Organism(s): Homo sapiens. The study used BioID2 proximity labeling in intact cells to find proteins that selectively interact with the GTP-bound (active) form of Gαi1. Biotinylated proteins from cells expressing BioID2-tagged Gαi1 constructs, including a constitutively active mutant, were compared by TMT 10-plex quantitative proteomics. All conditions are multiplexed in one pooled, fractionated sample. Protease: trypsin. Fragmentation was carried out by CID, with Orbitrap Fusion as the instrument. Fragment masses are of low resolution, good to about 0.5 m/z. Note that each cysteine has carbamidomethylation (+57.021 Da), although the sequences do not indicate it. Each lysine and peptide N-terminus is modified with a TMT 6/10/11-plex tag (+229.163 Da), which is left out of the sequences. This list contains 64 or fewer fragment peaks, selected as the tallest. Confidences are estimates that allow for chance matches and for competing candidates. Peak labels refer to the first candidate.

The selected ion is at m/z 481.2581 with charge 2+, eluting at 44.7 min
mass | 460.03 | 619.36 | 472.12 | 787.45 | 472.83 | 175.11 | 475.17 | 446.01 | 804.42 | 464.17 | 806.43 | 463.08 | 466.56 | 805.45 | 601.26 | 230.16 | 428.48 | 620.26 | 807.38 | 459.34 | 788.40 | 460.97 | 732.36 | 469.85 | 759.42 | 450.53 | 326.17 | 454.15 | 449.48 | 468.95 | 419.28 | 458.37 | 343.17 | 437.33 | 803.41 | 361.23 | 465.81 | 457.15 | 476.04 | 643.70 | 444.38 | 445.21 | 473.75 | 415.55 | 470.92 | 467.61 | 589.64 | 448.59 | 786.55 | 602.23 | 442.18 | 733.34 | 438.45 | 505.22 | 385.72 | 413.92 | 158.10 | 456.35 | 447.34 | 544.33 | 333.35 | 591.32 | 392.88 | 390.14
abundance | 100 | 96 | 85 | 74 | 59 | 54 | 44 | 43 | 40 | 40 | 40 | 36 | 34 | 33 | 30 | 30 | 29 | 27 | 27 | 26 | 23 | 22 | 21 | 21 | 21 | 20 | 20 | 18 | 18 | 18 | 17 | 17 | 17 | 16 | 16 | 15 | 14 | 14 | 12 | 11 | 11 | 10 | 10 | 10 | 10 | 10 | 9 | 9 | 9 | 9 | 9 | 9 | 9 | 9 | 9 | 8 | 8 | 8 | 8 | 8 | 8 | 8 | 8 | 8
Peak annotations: 175.11 y1+ +R, 343.17 y3+ +PA, 457.15 y4+ +N, 544.33 y5+ +S, 601.26 y6+ +G, 361.23 b1+ +M, 505.22 b3+ +GS, 619.36 b4+ +N, 787.45 b6+ +PA, 158.10 y1-NH3+, 326.17 y3-NH3+, 333.35 a1+, 390.14 a2+, 591.32 a4+, 472.12 p-H2O++, 602.23 y6+ iso1, 620.26 b4+ iso1, 788.40 b6+ iso1
Top hit: MGSNPAR
Reliability: very likely
Other contenders: nothing close
Elemental formula: C36[13C]4H69N12[15N]O12S; Precursor mass error: +0.3 ppm; Share of listed intensity explained: 34%; Bond coverage: 5 of 6; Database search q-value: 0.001; Protein match: Elongation factor G, mitochondrial (GFM1, Q96RP9); Neutral mass: 960.502 Da; Stretches of unproven order: P5-A6